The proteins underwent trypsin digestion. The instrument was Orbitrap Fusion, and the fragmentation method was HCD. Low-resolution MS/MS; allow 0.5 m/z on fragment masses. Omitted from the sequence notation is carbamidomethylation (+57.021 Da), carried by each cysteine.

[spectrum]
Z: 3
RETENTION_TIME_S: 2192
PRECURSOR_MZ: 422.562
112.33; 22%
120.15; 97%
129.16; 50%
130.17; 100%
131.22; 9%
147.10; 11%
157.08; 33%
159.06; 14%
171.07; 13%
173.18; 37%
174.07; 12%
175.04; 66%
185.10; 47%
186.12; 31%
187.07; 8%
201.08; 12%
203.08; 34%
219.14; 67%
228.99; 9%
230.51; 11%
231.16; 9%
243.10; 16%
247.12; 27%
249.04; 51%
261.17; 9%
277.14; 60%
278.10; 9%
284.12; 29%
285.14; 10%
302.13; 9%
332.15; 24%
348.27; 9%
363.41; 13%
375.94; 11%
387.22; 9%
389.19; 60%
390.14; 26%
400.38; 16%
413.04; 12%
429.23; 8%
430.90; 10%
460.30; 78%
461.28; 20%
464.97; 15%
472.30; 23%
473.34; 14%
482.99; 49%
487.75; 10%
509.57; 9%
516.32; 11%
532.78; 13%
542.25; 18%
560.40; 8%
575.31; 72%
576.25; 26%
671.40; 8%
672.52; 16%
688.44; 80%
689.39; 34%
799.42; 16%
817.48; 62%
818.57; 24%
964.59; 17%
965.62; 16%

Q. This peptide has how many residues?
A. Number of residues: 12.

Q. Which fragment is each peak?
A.
120.15	immonium F
129.16	y(1)-H2O
147.10	y(1)
175.04	a(2)
185.10	b(2)-H2O
203.08	b(2)
284.12	b(3)-H2O
302.13	b(3)
332.15	y(3)
389.19	y(4)
400.38	y(8)-H2O^2
460.30	y(5)
461.28	y(5) 13C
482.99	y(9)^2
532.78	y(10)^2
560.40	b(11)^2
575.31	y(6)
576.25	y(6) 13C
671.40	y(7)-NH3
688.44	y(7)
689.39	y(7) 13C
799.42	y(8)-H2O
817.48	y(8)
818.57	y(8) 13C
964.59	y(9)

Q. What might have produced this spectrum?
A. TTVFEIDAGGKK
Certainty: 0.99

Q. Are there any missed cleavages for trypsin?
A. After K11; 1 in total.

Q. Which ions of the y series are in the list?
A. y1, y3, y4, y5, y6, y7, y8, y9 and y10.

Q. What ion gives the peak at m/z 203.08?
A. m/z 203.08 corresponds to b(2), i.e. the first 2 residues (TT), charge 1+.